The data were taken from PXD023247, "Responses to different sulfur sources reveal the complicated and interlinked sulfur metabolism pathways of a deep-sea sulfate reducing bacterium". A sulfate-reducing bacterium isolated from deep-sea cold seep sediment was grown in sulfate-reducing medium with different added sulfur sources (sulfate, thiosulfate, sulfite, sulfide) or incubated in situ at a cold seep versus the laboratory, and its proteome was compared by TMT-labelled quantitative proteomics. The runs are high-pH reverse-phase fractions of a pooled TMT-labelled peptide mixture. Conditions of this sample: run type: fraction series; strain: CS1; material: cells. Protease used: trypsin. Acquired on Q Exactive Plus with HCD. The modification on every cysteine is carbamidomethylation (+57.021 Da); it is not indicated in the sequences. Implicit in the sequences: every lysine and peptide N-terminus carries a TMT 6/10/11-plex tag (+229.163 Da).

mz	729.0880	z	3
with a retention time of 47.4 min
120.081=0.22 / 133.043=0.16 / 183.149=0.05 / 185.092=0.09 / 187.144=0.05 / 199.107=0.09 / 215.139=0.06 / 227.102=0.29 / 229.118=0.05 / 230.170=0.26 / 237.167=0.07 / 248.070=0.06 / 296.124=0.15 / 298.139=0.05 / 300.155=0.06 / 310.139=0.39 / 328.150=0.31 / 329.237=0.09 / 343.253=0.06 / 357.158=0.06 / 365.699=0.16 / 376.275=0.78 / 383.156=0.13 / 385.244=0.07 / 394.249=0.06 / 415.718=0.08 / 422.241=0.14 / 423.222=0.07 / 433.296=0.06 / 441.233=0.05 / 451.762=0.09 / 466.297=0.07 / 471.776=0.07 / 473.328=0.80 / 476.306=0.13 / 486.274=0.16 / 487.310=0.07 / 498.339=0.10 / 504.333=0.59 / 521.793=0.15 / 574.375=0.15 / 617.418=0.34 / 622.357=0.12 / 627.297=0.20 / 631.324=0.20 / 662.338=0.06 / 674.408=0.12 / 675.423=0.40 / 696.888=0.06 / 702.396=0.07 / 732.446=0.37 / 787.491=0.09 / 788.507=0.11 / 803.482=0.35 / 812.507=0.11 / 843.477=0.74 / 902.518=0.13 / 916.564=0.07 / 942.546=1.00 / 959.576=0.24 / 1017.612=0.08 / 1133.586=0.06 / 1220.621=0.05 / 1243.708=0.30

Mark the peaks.
376.275 -> y1 +K; 504.333 -> y2 +Q; 617.418 -> y3 +L; 732.446 -> y4 +D; 803.482 -> y5 +A; 916.564 -> y6 +L; 1017.612 -> y7 +T; 1243.708 -> y9 +PE; 622.357 -> y9++; 631.324 -> b4; 843.477 -> b6 +VI; 942.546 -> b7 +V; 487.310 -> y2-NH3; 187.144 -> TL-CO internal; 199.107 -> PE-CO internal; 215.139 -> TL internal; 227.102 -> PE internal; 229.118 -> DL internal; 300.155 -> LAD internal; 310.139 -> PET-H2O internal; 328.150 -> PET internal; 441.233 -> PETL internal; 627.297 -> PETLAD internal; 230.170 -> tag ion

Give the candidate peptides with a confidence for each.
{"SEQGVIVPETLADLQK": 0.99}

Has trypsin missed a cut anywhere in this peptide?
None were missed.

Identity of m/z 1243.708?
Ion y9 is the peak at m/z 1243.708: the last 9 residues (PETLADLQK), charge 1+.